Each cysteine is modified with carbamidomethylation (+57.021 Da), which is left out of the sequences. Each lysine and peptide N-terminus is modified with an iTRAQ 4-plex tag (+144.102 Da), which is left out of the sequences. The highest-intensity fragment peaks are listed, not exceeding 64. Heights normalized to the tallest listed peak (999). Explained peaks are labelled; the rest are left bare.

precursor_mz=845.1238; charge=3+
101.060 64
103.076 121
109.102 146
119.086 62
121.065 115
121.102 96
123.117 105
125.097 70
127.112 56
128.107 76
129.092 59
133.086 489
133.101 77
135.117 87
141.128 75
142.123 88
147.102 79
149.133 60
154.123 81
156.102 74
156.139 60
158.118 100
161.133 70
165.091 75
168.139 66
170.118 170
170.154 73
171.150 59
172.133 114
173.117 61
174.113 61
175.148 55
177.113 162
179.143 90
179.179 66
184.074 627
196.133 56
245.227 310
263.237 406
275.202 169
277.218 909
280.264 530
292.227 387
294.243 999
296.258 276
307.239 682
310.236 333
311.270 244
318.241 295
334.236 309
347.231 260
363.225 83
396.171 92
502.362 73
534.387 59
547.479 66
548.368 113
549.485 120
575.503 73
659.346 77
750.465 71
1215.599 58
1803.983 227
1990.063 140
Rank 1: LSVSSLLAAGAPMSSSASVPNLSSR
Match confidence: 60%
Observed mass: 2532.350 Da

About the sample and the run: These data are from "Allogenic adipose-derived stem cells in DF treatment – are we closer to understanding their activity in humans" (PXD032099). The analysed material came from Homo sapiens. Recorded for this sample: material: wound scraping; clinical group: neuropathic diabetic foot ulcer. Protein digestion was performed with trypsin. For these measurements the instrument was Q Exactive. The software merged each recognised isotope cluster into one peak at charge 1.